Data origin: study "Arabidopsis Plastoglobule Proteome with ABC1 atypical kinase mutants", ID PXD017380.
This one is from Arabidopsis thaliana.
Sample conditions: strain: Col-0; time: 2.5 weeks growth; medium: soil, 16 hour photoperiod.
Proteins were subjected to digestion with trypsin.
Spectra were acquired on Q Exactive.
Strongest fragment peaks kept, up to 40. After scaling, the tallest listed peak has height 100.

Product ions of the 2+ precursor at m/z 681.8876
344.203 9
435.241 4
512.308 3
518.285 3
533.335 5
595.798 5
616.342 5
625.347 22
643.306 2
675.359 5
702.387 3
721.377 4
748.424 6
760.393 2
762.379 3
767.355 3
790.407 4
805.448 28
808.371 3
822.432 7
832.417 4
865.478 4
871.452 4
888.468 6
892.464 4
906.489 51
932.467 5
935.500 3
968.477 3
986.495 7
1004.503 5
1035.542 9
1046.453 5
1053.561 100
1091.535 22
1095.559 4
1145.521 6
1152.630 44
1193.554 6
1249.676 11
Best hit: LPVFTGSQSSLVK - 0.99
Modifications: none
Theoretical neutral mass: 1361.7555 Da
Mass error: +3.8 ppm
Intensity explained: 70%
Backbone bonds with an ion: 9 of 12
Measured neutral mass: 1361.761 Da
Peaks accounted for:
344.203 9 ?
435.241 4 ?
512.308 3 ?
518.285 3 y10-H2O++
533.335 5 y5
595.798 5 ?
616.342 5 y12-H2O++
625.347 22 y12++
643.306 2 ?
675.359 5 ?
702.387 3 b7
721.377 4 ?
748.424 6 y7
760.393 2 ?
762.379 3 ?
767.355 3 ?
790.407 4 ?
805.448 28 y8
808.371 3 ?
822.432 7 ?
832.417 4 ?
865.478 4 ?
871.452 4 ?
888.468 6 ?
892.464 4 ?
906.489 51 y9
932.467 5 ?
935.500 3 ?
968.477 3 ?
986.495 7 b10-H2O
1004.503 5 b10
1035.542 9 y10-H2O
1046.453 5 ?
1053.561 100 y10
1091.535 22 ?
1095.559 4 ?
1145.521 6 ?
1152.630 44 y11
1193.554 6 ?
1249.676 11 y12